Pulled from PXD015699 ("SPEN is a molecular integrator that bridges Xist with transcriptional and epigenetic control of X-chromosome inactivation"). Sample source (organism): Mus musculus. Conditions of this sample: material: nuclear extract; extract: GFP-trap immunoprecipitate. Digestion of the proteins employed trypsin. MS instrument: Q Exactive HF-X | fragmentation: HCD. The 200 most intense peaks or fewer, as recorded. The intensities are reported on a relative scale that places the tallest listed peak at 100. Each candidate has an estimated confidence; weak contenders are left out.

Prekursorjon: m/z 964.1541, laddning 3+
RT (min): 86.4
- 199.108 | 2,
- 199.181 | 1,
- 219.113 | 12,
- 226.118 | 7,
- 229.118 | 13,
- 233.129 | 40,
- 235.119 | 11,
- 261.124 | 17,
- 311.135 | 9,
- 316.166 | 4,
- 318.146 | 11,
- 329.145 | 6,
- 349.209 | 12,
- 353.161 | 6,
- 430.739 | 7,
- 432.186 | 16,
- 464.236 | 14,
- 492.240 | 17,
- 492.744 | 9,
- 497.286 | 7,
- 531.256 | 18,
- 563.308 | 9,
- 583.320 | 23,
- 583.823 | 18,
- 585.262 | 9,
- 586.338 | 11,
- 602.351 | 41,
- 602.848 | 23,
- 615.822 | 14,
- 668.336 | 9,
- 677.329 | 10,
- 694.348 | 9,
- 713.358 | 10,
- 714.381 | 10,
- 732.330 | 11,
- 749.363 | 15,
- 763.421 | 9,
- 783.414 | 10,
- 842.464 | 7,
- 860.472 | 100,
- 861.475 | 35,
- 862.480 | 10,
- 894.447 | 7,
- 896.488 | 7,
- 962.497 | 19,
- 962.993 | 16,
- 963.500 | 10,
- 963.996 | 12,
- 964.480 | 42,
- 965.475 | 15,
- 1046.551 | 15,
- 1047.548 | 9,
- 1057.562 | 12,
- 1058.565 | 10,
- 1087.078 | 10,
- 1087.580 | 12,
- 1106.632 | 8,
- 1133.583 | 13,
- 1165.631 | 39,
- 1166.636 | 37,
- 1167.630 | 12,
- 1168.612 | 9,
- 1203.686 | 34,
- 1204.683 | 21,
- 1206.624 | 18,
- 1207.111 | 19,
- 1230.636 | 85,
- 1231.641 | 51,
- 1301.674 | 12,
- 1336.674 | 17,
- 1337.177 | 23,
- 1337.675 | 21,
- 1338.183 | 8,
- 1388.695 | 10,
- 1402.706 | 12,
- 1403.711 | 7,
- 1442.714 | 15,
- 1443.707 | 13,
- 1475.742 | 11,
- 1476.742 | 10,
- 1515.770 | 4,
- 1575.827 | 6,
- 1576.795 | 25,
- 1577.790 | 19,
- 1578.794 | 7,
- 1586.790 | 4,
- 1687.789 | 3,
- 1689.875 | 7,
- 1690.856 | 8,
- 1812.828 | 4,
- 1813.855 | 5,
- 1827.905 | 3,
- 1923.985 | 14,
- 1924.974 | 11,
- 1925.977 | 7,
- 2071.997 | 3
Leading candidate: AFPYGNVAFPHLTSSAPSWPSLVDTTK (confidence 0.99)
PTMs: none
Molecular formula: C135H196N32O39
Precursor error: +2.3 ppm
Backbone bonds with an ion: 18 of 26
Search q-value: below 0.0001
Protein: Pre-mRNA 3'-end-processing factor FIP1 (Fip1l1, Q9D824)
Observed mass: 2889.440 Da
Order not fixed by the main ion series: A1-F2, G5-V7, A8-F9, P10-H11, S21-L22, T25-K27
Assigned peaks: b2 = 219.113 | int PY-CO = 233.129 | int PH = 235.119 | int PY = 261.124 | b3 = 316.166 | int PYG = 318.146 | y3 = 349.209 | y8²⁺ = 430.739 | int PYGN = 432.186 | y4 = 464.236 | int PYGNV = 531.256 | y5 = 563.308 | y11²⁺ = 615.822 | b7-NH3 = 732.330 | b7 = 749.363 | y7 = 763.421 | y8-H2O = 842.464 | y8 = 860.472 | y8+i = 861.475 | y8+2i = 862.480 | y18²⁺ = 962.497 | y18²⁺+i = 962.993 | y18²⁺+2i = 963.500 | y18²⁺+3i = 963.996 | y9 = 1046.551 | y9+i = 1047.548 | y10 = 1133.583 | y23²⁺ = 1206.624 | y11 = 1230.636 | y11+i = 1231.641 | y12 = 1301.674 | y25²⁺ = 1336.674 | y25²⁺+i = 1337.177 | y25²⁺+2i = 1337.675 | y25²⁺+3i = 1338.183 | y13 = 1388.695 | y14 = 1475.742 | y14+i = 1476.742 | y15 = 1576.795 | y15+i = 1577.790 | y15+2i = 1578.794 | y16 = 1689.875 | y18 = 1923.985 | y18+i = 1924.974 | y18+2i = 1925.977